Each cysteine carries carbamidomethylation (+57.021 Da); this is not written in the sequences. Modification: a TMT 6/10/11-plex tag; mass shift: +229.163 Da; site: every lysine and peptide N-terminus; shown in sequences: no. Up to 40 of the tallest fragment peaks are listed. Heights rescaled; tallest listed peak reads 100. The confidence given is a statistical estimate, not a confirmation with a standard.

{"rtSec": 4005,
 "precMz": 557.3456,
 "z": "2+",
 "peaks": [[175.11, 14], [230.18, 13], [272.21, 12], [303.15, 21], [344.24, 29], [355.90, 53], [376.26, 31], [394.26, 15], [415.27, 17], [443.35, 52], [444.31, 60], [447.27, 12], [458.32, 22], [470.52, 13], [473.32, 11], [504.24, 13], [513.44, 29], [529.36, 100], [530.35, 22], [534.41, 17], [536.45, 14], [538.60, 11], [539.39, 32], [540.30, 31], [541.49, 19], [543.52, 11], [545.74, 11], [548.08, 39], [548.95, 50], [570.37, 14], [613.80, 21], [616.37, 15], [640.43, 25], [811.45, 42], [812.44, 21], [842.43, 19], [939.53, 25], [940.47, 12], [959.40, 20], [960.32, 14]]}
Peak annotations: {"175.11": "y1", "272.21": "y2", "458.32": "y4", "444.31": "b2", "842.43": "b6", "939.53": "b7", "539.39": "b3-H2O", "303.15": "a1", "529.36": "a3", "548.08": "prec-H2O^2", "940.47": "b7 isotope"}
Best hit: TLLVADPR - tentative; else TLGDLIPR - speculative
The evidence is split between these peptides.
Neutral mass: 1112.677 Da

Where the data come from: The study's record names Homo sapiens and Bos taurus. Experimental condition: strain: HEK293T; material: cells. Enzyme used for proteolysis: trypsin. MS2 spectra: CID, acquired on Orbitrap Fusion Lumos. Fragment m/z values are accurate only to about 0.5.